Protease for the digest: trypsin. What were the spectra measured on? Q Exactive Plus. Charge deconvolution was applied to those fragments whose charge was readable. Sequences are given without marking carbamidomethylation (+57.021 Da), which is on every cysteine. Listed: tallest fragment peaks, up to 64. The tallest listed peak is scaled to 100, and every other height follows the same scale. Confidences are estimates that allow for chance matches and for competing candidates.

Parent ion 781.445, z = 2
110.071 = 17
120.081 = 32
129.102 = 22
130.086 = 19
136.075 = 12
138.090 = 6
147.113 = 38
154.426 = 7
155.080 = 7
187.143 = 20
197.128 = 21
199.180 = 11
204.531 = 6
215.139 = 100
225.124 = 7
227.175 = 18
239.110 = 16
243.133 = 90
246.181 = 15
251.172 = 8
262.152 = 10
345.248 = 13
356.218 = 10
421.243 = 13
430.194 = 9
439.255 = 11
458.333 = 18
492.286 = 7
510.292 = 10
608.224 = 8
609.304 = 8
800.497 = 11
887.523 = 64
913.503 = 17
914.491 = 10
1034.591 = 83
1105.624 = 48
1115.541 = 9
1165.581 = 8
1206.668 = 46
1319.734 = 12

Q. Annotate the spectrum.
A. y1 +K (147.113); y2 +V (246.181); y3 +V (345.248); y4 +I (458.333); y7 +DQV (800.497); y8 +S (887.523); y9 +F (1034.591); y10 +A (1105.624); y11 +T (1206.668); b2 +EI (243.133); b3 +L (356.218); y1-18 (129.102); y1-17 (130.086); b2-18 (225.124); b4-18 (439.255); b5-18 (510.292); a2 (215.139); internal-IL-28 (199.180); internal-IL (227.175); internal-SDQV (430.194); Imm-F (120.081)

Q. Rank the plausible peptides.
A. EILTAFSDQVIVVK (0.99)

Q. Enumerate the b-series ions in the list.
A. b2 and b3.

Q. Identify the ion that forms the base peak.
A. The peak at m/z 215.139 is assigned to a2, which represents the first 2 residues (EI), charge 1+, minus CO.

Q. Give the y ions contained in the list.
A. y1, y2, y3, y4, y7, y8, y9, y10 and y11.